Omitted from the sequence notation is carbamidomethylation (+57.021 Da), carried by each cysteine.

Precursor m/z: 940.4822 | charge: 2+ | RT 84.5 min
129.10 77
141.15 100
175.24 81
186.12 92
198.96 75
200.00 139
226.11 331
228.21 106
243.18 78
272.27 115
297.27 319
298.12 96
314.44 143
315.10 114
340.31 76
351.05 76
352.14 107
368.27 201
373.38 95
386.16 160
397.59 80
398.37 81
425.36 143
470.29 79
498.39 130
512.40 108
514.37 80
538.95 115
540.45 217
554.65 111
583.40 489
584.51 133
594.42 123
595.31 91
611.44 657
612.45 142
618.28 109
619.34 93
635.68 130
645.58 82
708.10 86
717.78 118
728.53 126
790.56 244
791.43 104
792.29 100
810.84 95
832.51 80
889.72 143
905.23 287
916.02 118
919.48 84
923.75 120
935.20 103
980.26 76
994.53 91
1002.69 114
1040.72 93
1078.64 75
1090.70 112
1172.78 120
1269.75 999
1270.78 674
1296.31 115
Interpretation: APQAGWPGLLVGDMSQPR [99%]
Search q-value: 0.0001 | Residues the ladder does not order: P2-Q3, G8-L9, L10-V11, G12-D13, M14-Q16
Labelled peaks:
- y12, 1269.75
- y12 isotope, 1270.78
- b6, 611.44
- a6, 583.40
- b3, 297.27
- y17++, 905.23
- y7, 790.56
- b4, 368.27
- b5, 425.36
- b6 isotope, 612.45
- y12++, 635.68
- y13++, 728.53
- b6-NH3, 594.42
- y11, 1172.78
- y2, 272.27
- y9, 1002.69
- b11, 1090.70
- y5, 618.28
- y7 isotope, 791.43
- a2, 141.15
- y1, 175.24
- y4-NH3, 470.29
- a4, 340.31

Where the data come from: The sample comes from Methylorubrum extorquens PA1. Sample conditions: strain: PA1; material: bacterial cells. The peptides result from digestion with trypsin. Which instrument and fragmentation? Orbitrap Fusion and HCD. Fragment m/z values are accurate only to about 0.5.